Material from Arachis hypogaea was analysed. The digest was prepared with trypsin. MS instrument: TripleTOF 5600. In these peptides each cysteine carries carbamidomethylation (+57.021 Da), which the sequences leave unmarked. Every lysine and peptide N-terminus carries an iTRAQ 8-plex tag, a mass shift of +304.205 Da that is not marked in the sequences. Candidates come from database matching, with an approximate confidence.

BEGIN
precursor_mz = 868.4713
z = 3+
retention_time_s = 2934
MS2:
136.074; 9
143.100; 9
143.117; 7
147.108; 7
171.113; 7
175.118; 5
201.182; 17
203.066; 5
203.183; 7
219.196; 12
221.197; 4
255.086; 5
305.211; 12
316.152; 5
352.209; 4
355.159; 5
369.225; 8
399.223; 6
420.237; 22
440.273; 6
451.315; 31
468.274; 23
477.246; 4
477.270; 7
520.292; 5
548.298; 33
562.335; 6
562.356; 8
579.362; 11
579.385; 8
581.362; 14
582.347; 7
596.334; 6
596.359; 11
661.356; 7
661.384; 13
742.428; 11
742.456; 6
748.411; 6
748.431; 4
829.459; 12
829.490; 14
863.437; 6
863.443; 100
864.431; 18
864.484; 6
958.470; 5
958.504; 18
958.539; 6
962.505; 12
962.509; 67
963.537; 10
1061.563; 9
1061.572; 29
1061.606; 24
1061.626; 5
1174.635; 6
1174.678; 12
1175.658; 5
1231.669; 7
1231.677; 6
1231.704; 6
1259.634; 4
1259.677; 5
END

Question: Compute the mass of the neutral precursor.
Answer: First m/z − 1.00728, then × 3: 2602.392 Da.

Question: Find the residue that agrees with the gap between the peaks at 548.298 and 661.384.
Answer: gap=113.086; residue=leucine or isoleucine (L/I); residue mass=113.084

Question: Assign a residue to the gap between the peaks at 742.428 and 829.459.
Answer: Observed difference: 87.031. Matching residue: serine (S). Residue mass: 87.032.

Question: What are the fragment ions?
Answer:
y1 +K: 451.315
y2 +Q: 579.385
y3 +Y: 742.428
y4 +S: 829.459
y5 +E: 958.504
y8 +DSV: 1259.634
b1 +D: 420.237
b2 +G: 477.270
b3 +A: 548.298
b4 +L: 661.384
b5 +S: 748.411
b6 +D: 863.443
b7 +V: 962.509
b8 +V: 1061.572
b9 +L: 1174.678
b10 +G: 1231.677
y2-NH3: 562.356
y6-H2O(2+): 520.292
int(LG-CO): 143.117
int(LG): 171.113
int(SD): 203.066
int(LSD): 316.152
int(LGLD): 399.223
immonium Y: 136.074
cleaved tag: 305.211

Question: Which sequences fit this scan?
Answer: DGALSDVVLGLDSVESYQK, probability 0.99

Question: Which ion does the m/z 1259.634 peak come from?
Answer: Identity of m/z 1259.634: y8 - the last 8 residues (DSVESYQK), charge 1+.

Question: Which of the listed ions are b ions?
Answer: b1, b2, b3, b4, b5, b6, b7, b8, b9 and b10.

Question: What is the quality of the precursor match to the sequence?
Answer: Using the theoretical m/z of 868.4723, one obtains an error of -1.2 ppm.